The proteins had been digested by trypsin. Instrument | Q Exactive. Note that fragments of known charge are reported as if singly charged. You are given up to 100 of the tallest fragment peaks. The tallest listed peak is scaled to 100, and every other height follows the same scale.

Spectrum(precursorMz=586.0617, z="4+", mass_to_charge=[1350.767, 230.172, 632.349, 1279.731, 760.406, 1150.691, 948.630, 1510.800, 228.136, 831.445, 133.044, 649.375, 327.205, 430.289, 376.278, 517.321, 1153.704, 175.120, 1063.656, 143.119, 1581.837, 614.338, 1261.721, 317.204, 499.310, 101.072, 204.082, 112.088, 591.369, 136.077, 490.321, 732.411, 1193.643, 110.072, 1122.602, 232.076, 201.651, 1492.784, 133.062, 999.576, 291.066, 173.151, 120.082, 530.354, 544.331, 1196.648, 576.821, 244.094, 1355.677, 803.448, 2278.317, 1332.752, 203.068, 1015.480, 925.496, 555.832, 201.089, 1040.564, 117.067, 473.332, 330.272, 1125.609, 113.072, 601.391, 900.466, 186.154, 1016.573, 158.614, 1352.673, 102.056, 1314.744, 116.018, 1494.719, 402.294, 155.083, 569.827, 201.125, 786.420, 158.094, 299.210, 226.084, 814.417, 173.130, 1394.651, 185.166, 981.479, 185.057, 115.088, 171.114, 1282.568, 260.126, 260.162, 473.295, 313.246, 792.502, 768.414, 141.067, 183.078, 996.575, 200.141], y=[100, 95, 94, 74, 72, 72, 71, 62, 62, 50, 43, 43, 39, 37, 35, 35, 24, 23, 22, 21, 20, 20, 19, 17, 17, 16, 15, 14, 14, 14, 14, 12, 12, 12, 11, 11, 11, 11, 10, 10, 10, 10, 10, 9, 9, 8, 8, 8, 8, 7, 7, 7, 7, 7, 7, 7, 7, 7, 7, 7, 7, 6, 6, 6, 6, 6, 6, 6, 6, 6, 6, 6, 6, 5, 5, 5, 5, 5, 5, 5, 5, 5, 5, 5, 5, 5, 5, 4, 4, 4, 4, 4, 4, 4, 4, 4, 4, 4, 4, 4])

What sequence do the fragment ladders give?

Precursor record: m/z 586.0617 | charge 4+ | neutral mass 2340.218 Da.

In the y series, reading runs from the C-terminus and begins at water plus a proton (19.018):
y1 376.278: +357.260 = K(+229.16)
y2 490.321: +114.043 = N
y3 591.369: +101.048 = T
y4 948.630: +357.261 = K(+229.16)
y5 1063.656: +115.026 = D
y6 1150.691: +87.035 = S
y7 1279.731: +129.040 = E
y8 1350.767: +71.036 = A
y9 1510.800: +160.033 = C(+57.02)
y10 1581.837: +71.037 = A
MH+ exceeds the last y ion by 759.39, corresponding to an unread stretch

b series, N-terminal end first, starting from the mass of a proton (1.007):
b1 317.204: +316.197 = S with the terminal +229.16
b2 430.289: +113.085 = L/I
b3 517.321: +87.032 = S
b4 632.349: +115.028 = D
b5 760.406: +128.057 = Q
b6 831.445: +71.039 = A

The sequence assigned to this spectrum is [+229.1629]-SLSDQAC[+57.0215]AESDK[+229.1629]TNK[+229.1629], and its computed mass is 2340.220 Da. The ladders do not distinguish L from I.

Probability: 99%
Labelled peaks: y1 at 376.278; y2 at 490.321; y3 at 591.369; y4 at 948.630; y5 at 1063.656; y6 at 1150.691; y7 at 1279.731; y8 at 1350.767; y9 at 1510.800; y10 at 1581.837; b1 at 317.204; b2 at 430.289; b3 at 517.321; b4 at 632.349; b5 at 760.406; b6 at 831.445; y2-NH3 at 473.295; y7-H2O at 1261.721; y8-H2O at 1332.752; y9-H2O at 1492.784; b3-H2O at 499.310; b4-H2O at 614.338; b6-NH3 at 814.417; a2 at 402.294; a5 at 732.411; a6 at 803.448; internal LS-CO at 173.130; internal AE-H2O at 183.078; internal SD-H2O at 185.057; internal AE at 201.089; internal LS at 201.125; internal SD at 203.068; internal AC[+57.0215]-CO at 204.082; internal AC[+57.0215] at 232.076; internal DQ at 244.094; imm(Q) at 101.072; imm(E) at 102.056; imm(C(cam)) at 133.044; tag ion at 230.172